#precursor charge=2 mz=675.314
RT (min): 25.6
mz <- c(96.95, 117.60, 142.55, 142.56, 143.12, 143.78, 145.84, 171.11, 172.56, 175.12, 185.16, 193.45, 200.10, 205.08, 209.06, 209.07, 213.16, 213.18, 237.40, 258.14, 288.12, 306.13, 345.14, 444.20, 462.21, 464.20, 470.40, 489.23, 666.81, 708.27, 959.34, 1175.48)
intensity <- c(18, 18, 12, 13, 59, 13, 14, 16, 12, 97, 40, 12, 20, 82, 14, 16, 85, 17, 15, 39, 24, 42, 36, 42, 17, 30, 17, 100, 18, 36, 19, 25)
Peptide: GISDLRDESSDR
Estimated confidence: 99%
Modified residues: none
Intensity explained: 39%
Cleavages seen: 6 of 11
Residues whose order the peaks leave open: G1-I2, L5-R6, D7-E8, S9-D11
Annotation: [(175.12, "y1"), (464.20, "y4"), (708.27, "y6"), (489.23, "y8 2+"), (171.11, "b2"), (258.14, "b3"), (143.12, "a2"), (666.81, "parent-NH3 2+")]

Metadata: The sample was obtained from Nitrospira moscoviensis. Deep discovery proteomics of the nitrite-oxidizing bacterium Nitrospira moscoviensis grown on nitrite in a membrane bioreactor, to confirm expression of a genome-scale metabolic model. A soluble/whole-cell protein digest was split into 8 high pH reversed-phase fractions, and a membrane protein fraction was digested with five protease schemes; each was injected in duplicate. Experimental condition: run type: fraction series; strain: M-1; genome: NZ_CP011801.1; material: cells; medium: NOB mineral salts medium with nitrite; setting: membrane bioreactor, steady state; extract: soluble protein fraction, high pH reversed-phase fractionated; fraction: high pH fraction 1. The proteins had been digested by trypsin. Instrument of acquisition: Q Exactive.